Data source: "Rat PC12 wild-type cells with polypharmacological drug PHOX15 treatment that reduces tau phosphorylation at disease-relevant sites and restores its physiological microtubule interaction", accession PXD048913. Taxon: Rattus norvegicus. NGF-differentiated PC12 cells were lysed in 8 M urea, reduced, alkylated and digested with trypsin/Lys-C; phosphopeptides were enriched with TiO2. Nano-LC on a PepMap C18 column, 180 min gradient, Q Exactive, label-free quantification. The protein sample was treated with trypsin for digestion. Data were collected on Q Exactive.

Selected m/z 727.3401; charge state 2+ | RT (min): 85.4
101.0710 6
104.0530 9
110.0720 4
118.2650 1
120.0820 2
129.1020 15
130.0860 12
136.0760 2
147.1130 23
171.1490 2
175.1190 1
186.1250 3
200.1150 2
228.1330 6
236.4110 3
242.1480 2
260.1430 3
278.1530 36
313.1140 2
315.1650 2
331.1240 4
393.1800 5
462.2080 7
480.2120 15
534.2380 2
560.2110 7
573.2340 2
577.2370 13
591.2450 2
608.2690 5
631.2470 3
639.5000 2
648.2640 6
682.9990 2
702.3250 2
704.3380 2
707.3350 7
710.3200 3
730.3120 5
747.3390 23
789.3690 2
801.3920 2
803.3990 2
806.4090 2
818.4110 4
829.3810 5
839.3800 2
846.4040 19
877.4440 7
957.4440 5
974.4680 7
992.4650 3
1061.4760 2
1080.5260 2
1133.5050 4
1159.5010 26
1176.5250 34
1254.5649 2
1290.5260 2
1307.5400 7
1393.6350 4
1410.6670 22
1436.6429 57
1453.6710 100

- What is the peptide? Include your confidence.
  (+43.01)-RFDDAVVQSDMK
Chance of being right: 90%

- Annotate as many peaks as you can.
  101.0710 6 Imm-Q
104.0530 9 Imm-M
110.0720 4 n/a
118.2650 1 n/a
120.0820 2 Imm-F
129.1020 15 y1-H2O
130.0860 12 y1-NH3
136.0760 2 n/a
147.1130 23 y1
171.1490 2 n/a
175.1190 1 n/a
186.1250 3 n/a
200.1150 2 b1
228.1330 6 internal VQ
236.4110 3 n/a
242.1480 2 n/a
260.1430 3 y2-H2O
278.1530 36 y2
313.1140 2 internal QSD-H2O
315.1650 2 internal VQS
331.1240 4 internal QSD
393.1800 5 y3
462.2080 7 b3
480.2120 15 y4
534.2380 2 n/a
560.2110 7 b4-NH3
573.2340 2 n/a
577.2370 13 b4
591.2450 2 y5-NH3
608.2690 5 y5
631.2470 3 b5-NH3
639.5000 2 n/a
648.2640 6 b5
682.9990 2 n/a
702.3250 2 n/a
704.3380 2 n/a
707.3350 7 y6
710.3200 3 n/a
730.3120 5 b6-NH3
747.3390 23 b6
789.3690 2 y7-NH3
801.3920 2 n/a
803.3990 2 n/a
806.4090 2 y7
818.4110 4 a7
829.3810 5 b7-NH3
839.3800 2 n/a
846.4040 19 b7
877.4440 7 y8
957.4440 5 b8-NH3
974.4680 7 b8
992.4650 3 y9
1061.4760 2 n/a
1080.5260 2 n/a
1133.5050 4 n/a
1159.5010 26 b10-NH3
1176.5250 34 b10
1254.5649 2 y11
1290.5260 2 b11-NH3
1307.5400 7 n/a
1393.6350 4 n/a
1410.6670 22 n/a
1436.6429 57 n/a
1453.6710 100 parent